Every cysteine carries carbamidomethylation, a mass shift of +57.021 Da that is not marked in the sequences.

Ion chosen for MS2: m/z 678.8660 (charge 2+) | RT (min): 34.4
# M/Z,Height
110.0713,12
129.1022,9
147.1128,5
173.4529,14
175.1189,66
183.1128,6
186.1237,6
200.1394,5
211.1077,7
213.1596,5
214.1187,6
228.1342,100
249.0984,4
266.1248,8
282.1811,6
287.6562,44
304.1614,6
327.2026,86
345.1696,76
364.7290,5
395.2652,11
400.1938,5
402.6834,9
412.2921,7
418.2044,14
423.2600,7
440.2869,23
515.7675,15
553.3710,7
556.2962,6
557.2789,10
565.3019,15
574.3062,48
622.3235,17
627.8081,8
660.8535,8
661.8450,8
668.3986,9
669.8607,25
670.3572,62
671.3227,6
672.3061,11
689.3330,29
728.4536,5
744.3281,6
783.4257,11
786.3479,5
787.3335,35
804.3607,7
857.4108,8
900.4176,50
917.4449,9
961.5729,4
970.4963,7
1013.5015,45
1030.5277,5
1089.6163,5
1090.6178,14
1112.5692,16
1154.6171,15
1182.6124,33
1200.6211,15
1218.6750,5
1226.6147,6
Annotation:
175.1189 → y1 +R
304.1614 → y2 +E
418.2044 → y3 +N
574.3062 → y4 +R
689.3330 → y5 +D
345.1696 → y5^2
804.3607 → y6 +D
402.6834 → y6^2
917.4449 → y7 +L
1030.5277 → y8 +L
515.7675 → y8^2
565.3019 → y9^2 +V
622.3235 → y10^2 +N
228.1342 → b2 +LN
327.2026 → b3 +V
440.2869 → b4 +L
553.3710 → b5 +L
668.3986 → b6 +D
783.4257 → b7 +D
1182.6124 → b10 +RNE
400.1938 → y3-H2O
556.2962 → y4-H2O
557.2789 → y4-NH3
671.3227 → y5-H2O
672.3061 → y5-NH3
786.3479 → y6-H2O
787.3335 → y6-NH3
900.4176 → y7-NH3
1013.5015 → y8-NH3
1112.5692 → y9-NH3
1226.6147 → y10-NH3
211.1077 → b2-NH3
423.2600 → b4-NH3
200.1394 → a2
412.2921 → a4
1154.6171 → a10
669.8607 → p-H2O^2
670.3572 → p-NH3^2
186.1237 → NV-CO internal
213.1596 → VL internal
214.1187 → NV internal
Suggested sequence: LNVLLDDRNER
Match confidence: very high
Elemental formula: C56H97N19O20
Monoisotopic mass: 1355.7157 Da
Matched intensity: 81%
Backbone bonds with an ion: 10 of 10
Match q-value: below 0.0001
From protein: Proline--tRNA ligase (proS, A0AA86ALQ0)
Location: 502-512
Observed mass: 1355.717 Da

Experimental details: Species listed for the study: Sulfurospirillum multivorans and Sulfurospirillum cavolei NBRC 109482. Sample details: material: cells; extract: crude extract, short SDS gel cleanup. Protein digestion was performed with trypsin. Note that the data were acquired on Orbitrap Fusion with HCD fragmentation.